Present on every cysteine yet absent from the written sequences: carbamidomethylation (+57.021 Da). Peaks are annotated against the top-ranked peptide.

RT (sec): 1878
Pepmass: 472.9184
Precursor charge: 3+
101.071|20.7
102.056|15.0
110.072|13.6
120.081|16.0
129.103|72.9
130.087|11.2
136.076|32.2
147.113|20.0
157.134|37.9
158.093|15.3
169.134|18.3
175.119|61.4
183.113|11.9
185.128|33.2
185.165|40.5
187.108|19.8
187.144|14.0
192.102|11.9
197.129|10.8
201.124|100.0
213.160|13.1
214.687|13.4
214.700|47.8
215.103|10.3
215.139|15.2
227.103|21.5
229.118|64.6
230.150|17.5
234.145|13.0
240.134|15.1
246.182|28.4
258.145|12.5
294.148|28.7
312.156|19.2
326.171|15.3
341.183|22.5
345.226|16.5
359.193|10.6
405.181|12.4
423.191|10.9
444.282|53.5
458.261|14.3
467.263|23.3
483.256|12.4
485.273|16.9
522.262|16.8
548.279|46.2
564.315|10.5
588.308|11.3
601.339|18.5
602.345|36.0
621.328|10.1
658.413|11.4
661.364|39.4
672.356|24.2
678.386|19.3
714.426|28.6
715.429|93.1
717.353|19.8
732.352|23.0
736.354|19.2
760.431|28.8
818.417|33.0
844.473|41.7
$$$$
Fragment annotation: 147.113 is y1+, 294.148 is y2+, 423.191 is y3+, 522.262 is y4+, 621.328 is y5+, 736.354 is y6+, 258.145 is b2+, 485.273 is b4+, 129.103 is y1-H2O+, 130.087 is y1-NH3+, 359.193 is y3-CH4SO+, 405.181 is y3-H2O+, 458.261 is y4-CH4SO+, 672.356 is y6-CH4SO+, 240.134 is b2-H2O+, 467.263 is b4-H2O+, 564.315 is b5-H2O+, 102.056 is a1+, 230.150 is a2+, 101.071 is Q immonium
Peptide call: EKQVPVDVVEM[Oxidation]K
Assignment confidence: 90%
Formula: C61H105N15O21S; Precursor mass error: +0.2 ppm; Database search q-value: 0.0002; Order taken from the database: E1-K2, Q3-V4, P5-V6

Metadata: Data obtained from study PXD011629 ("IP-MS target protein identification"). Sample details: material: SDS-PAGE gel band of immunoprecipitate; treatment: immunoprecipitation with monoclonal antibody; extract: antibody pull-down, in-gel digest. The proteins had been digested by trypsin. Fragmentation: HCD.